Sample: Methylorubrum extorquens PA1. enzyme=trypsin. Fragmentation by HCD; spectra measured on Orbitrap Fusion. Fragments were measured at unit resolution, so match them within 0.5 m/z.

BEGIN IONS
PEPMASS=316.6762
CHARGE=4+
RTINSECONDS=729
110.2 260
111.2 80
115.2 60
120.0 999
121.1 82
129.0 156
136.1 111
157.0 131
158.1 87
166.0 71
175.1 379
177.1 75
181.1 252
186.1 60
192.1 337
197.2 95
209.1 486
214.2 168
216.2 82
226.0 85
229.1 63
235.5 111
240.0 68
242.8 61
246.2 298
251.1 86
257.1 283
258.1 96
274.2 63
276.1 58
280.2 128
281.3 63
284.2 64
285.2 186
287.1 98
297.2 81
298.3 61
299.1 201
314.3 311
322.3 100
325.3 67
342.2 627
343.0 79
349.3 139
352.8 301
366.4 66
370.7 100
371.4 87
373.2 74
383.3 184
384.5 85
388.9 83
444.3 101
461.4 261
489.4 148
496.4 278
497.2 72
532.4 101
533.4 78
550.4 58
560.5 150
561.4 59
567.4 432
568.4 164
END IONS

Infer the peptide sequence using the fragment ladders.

Neutral precursor mass: 1262.676 Da, from m/z 316.6762 at charge 4+.

The y-ion series, read from the C-terminus, with a start of 19.018 (water plus a proton):
y1 175.1: +156.1 = R
y2 246.2: +71.1 = A
y3 383.3: +137.1 = H
y4 496.4: +113.1 = L/I
y5 567.4: +71.0 = A
Last y ion to whole peptide (MH+): 696.3 = an unresolved gap

b series, read from the N-terminus, beginning at a proton (1.007):
b2 214.2: +213.2 = a gap (could be G + R, or N + V, in either order)
b3 285.2: +71.0 = A
b4 342.2: +57.0 = G
b5 489.4: +147.2 = F

b 489.4 plus y 567.4 differs from the neutral mass plus two protons by 207.9 = a gap (could be A + H, in either order)

Reading, N- to C-terminus: [213.2]AGF[207.9]ALHAR (unresolved stretches are given as masses). L stands for leucine or isoleucine, which have the same mass.

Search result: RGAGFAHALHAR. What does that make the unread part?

RG weighs 213.123, for the gap of 213.2.
AH weighs 208.096, for the gap of 207.9.
The peptide's calculated mass is 1262.674 Da.

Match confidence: confident, 99%
Peaks accounted for:
110.2	imm H
120.0	imm F
175.1	y1
186.1	a2
197.2	b2-NH3
214.2	b2
246.2	y2
257.1	a3 or b8^3+
285.2	b3
325.3	b4-NH3
342.2	b4
349.3	b7^2+
352.8	y6^2+
383.3	y3
489.4	b5
496.4	y4
497.2	y4 M+1
550.4	y5-NH3
567.4	y5
568.4	y5 M+1